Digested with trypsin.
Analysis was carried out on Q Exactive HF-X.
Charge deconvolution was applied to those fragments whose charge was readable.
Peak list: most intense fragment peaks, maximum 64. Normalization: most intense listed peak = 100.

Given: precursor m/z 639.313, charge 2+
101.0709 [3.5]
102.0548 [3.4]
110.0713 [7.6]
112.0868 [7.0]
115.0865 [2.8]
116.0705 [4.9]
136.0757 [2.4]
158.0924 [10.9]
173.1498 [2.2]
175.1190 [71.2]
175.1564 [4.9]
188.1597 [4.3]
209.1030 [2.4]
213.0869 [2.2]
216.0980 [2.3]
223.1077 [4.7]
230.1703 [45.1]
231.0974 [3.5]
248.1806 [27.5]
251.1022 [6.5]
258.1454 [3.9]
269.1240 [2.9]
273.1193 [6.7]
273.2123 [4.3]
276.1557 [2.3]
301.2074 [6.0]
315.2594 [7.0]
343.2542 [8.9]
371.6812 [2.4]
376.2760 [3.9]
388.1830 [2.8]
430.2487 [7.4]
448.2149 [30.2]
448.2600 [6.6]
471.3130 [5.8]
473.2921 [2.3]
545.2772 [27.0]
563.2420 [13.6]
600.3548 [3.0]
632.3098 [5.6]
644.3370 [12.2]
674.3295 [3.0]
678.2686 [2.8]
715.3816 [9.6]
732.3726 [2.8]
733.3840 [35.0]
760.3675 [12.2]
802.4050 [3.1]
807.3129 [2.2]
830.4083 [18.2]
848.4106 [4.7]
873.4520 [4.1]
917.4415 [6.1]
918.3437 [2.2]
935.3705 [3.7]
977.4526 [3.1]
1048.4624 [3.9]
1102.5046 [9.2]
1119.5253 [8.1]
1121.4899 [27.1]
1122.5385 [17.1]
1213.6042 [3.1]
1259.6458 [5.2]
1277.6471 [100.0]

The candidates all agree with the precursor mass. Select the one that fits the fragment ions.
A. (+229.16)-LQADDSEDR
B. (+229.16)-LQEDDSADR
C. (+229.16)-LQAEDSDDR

Option B.

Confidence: 99%
Peak assignments: 175.1190 = y1; 448.2149 = y4; 563.2420 = y5; 678.2686 = y6; 807.3129 = y7; 935.3705 = y8; 343.2542 = b1; 471.3130 = b2; 600.3548 = b3; 715.3816 = b4; 830.4083 = b5; 917.4415 = b6; 158.0924 = y1-NH3; 273.1193 = y2-NH3; 216.0980 = y4-NH3^2; 918.3437 = y8-NH3; 315.2594 = a1; 101.0709 = imm Q; 102.0548 = imm E; 112.0868 = imm R-NH3; 230.1703 = intact tag